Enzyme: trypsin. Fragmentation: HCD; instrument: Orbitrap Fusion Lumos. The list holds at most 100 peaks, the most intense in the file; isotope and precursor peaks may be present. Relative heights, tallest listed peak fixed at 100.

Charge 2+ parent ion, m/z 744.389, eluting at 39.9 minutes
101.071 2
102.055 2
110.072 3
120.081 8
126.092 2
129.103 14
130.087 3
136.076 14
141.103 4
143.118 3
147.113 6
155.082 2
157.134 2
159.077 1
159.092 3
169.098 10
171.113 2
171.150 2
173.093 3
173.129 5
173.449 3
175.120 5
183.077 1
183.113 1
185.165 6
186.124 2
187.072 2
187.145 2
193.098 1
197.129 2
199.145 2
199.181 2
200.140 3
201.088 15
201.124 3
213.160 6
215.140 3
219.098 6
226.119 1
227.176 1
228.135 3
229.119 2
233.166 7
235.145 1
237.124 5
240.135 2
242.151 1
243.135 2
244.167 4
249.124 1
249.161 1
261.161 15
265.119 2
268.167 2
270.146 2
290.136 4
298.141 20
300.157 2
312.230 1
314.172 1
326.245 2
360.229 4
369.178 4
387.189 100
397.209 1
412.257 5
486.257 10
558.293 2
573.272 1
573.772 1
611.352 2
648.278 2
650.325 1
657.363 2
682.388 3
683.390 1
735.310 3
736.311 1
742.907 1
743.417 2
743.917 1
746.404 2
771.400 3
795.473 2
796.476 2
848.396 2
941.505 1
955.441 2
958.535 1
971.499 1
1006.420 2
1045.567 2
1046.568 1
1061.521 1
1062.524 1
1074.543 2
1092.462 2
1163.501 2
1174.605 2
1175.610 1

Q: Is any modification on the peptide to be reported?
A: Nope.

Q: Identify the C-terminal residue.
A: K, lysine.

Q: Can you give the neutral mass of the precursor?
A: (m/z − 1.00728) × 2 = 1486.763 Da.

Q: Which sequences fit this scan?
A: EAIESYLAAQPAPK, probability 99%

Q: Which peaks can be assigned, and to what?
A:
ion	m/z
imm Q	101.071
a1	102.055
y1-H2O	129.103
y1-NH3	130.087
imm Y	136.076
y1	147.113
a2	173.093
b2-H2O	183.077
b2	201.088
y2	244.167
b3	314.172
y4	412.257
y6	611.352
y7	682.388
y7 M+1	683.390
y8	795.473
y8 M+1	796.476
y9-NH3	941.505
y9	958.535
y10	1045.567
y10 M+1	1046.568
y11	1174.605
y11 M+1	1175.610

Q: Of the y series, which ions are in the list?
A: y1, y2, y4, y6, y7, y8, y9, y10 and y11.